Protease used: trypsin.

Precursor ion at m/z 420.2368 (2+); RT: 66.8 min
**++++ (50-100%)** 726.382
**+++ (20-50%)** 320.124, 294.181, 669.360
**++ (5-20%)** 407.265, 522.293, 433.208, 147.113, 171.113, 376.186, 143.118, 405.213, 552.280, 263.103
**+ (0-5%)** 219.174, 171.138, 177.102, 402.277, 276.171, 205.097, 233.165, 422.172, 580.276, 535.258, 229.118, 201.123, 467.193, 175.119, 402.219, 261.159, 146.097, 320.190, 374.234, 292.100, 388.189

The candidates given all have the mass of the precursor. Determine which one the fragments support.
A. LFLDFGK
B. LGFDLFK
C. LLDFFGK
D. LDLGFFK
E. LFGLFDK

B, sequence LGFDLFK. How many b and y ions does each candidate match? 3 for A, 8 for B, 2 for C, 4 for D and 4 for E.

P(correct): 99%
Marked peaks: a2 = 143.118; y1 = 147.113; b2 = 171.113; internal GF-28 = 177.102; internal DL-28 = 201.123; internal GF = 205.097; internal DL = 229.118; internal LF-28 = 233.165; internal LF = 261.159; internal FD = 263.103; y2-18 = 276.171; y2 = 294.181; internal GFD = 320.124; internal FDL = 376.186; a4 = 405.213; y3 = 407.265; b4 = 433.208; y4 = 522.293; y5 = 669.360; y6 = 726.382